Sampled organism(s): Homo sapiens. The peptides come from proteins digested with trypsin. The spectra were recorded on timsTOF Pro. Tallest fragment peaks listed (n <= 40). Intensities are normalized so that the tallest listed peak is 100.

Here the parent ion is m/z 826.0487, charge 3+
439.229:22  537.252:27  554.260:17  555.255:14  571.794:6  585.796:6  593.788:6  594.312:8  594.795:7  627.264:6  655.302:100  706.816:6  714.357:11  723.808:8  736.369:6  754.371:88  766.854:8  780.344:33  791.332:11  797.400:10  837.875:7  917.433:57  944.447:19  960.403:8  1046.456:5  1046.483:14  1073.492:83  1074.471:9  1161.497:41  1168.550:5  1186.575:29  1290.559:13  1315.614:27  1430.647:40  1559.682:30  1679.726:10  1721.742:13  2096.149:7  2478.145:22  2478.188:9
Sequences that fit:
- ITQHFSTEEIEDEYVTDYTR	0.99
Modifications: none
Calculated mass: 2475.1078 Da
Mass error: +6.7 ppm
Matched intensity: 81%
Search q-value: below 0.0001
Protein match: Protein piccolo (PCLO, Q9Y6V0)
Observed mass: 2475.124 Da
Residues whose order the peaks leave open: I1-S6, T7-E8, Y18-R20
Fragment ions: 439.229 (y3); 537.252 (b9^2); 554.260 (y4); 593.788 (b10^2); 655.302 (y5); 706.816 (b12-18^2); 714.357 (b6); 736.369 (y6-18); 754.371 (y6); 780.344 (b13^2); 797.400 (b7-18); 917.433 (y7); 944.447 (b8); 1046.483 (y8); 1073.492 (b9); 1161.497 (y9); 1168.550 (b10-18); 1186.575 (b10); 1290.559 (y10); 1315.614 (b11); 1430.647 (b12); 1559.682 (b13)